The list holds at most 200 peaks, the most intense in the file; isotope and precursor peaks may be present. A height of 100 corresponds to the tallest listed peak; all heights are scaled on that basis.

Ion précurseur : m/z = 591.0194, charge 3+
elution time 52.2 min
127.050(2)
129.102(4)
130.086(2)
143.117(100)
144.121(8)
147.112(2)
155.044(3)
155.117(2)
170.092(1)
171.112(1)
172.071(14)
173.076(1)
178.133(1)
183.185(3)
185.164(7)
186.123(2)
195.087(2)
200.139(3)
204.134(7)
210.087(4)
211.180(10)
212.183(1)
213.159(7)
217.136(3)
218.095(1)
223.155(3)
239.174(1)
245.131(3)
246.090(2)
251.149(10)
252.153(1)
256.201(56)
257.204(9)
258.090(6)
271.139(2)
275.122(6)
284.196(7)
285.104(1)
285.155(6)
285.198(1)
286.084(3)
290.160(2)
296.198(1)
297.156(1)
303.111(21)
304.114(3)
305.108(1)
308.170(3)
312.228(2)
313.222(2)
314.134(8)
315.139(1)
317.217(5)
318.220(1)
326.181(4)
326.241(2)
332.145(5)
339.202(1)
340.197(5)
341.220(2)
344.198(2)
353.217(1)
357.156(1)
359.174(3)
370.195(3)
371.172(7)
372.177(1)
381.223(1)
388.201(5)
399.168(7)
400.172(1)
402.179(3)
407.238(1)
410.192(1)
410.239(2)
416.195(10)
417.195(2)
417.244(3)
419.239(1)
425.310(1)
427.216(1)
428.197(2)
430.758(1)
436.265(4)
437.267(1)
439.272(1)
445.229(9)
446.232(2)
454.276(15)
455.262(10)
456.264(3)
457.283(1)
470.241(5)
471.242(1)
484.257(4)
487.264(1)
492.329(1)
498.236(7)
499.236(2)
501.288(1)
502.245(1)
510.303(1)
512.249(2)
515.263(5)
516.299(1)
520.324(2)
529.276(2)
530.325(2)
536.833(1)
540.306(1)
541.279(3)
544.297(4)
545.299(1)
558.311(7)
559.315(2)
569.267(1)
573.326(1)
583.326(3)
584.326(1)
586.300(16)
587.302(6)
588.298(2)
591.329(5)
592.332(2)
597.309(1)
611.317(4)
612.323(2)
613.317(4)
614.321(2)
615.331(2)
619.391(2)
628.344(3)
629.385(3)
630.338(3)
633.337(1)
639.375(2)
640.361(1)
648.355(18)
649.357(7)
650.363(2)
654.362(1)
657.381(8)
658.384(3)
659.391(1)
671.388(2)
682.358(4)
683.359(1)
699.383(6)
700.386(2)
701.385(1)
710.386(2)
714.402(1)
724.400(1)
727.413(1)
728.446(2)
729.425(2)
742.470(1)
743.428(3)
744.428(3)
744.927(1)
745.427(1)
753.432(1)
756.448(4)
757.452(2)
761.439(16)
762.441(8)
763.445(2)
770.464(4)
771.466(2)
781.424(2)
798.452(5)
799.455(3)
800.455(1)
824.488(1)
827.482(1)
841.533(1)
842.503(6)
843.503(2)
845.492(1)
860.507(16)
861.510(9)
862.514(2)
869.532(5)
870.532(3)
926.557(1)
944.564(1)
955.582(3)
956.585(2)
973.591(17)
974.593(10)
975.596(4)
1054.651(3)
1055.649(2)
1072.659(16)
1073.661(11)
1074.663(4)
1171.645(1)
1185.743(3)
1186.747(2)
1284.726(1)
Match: [Carbamidomethyl]-LLGNMIVIVLGHHLGK
Posterior probability: 70%
Other possibilities: anything else (confidence 30%)
Explained peaks:
m/z 147.11: y1 +K
m/z 204.13: y2 +G
m/z 317.22: y3 +L
m/z 454.28: y4 +H
m/z 648.36: y6 +GH
m/z 761.44: y7 +L
m/z 381.22: y7++
m/z 860.51: y8 +V
m/z 430.76: y8++
m/z 973.59: y9 +I
m/z 1072.66: y10 +V
m/z 536.83: y10++
m/z 1185.74: y11 +I
m/z 171.11: b1 +[Carbamidomethyl]-L
m/z 284.20: b2 +L
m/z 341.22: b3 +G
m/z 455.26: b4 +N
m/z 586.30: b5 +M
m/z 699.38: b6 +I
m/z 798.45: b7 +V
m/z 129.10: y1-H2O
m/z 130.09: y1-NH3
m/z 186.12: y2-H2O
m/z 436.27: y4-H2O
m/z 682.36: b6-NH3
m/z 781.42: b7-NH3
m/z 143.12: a1
m/z 256.20: a2
m/z 313.22: a3
m/z 671.39: a6
m/z 172.07: internal GN
m/z 185.16: internal IV-CO
m/z 195.09: internal GH
m/z 213.16: internal IV
m/z 217.14: internal MI-CO
m/z 218.10: internal NM-CO
m/z 223.16: internal HL-CO
m/z 245.13: internal MI
m/z 246.09: internal NM
m/z 251.15: internal HL
m/z 275.12: internal HH
m/z 285.16: internal LGN
m/z 303.11: internal GNM
m/z 308.17: internal LGH
m/z 312.23: internal VIV
m/z 326.24: internal IVI
m/z 332.15: internal GHH
m/z 344.20: internal MIV
m/z 359.17: internal NMI
m/z 407.24: internal VLGH
m/z 416.20: internal LGNM
m/z 425.31: internal IVIV
m/z 445.23: internal LGHH
m/z 457.28: internal MIVI
m/z 144.12: a1 isotope
m/z 173.08: internal GN isotope
m/z 252.15: internal HL isotope
m/z 257.20: a2 isotope
m/z 285.20: b2 isotope
m/z 304.11: internal GNM isotope
m/z 318.22: y3 isotope
m/z 417.20: internal LGNM isotope
m/z 437.27: y4-H2O isotope
m/z 446.23: internal LGHH isotope
m/z 456.26: b4 isotope
m/z 587.30: b5 isotope
m/z 649.36: y6 isotope
m/z 650.36: y6 2nd isotope
m/z 683.36: b6-NH3 isotope
m/z 700.39: b6 isotope
m/z 701.39: b6 2nd isotope
m/z 762.44: y7 isotope
m/z 763.45: y7 2nd isotope
m/z 799.46: b7 isotope
m/z 800.46: b7 2nd isotope
m/z 861.51: y8 isotope
m/z 862.51: y8 2nd isotope
m/z 974.59: y9 isotope
m/z 975.60: y9 2nd isotope
m/z 1073.66: y10 isotope
m/z 1074.66: y10 2nd isotope
m/z 1186.75: y11 isotope

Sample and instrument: Digestion enzyme: trypsin. For these spectra the fragmentation method was HCD.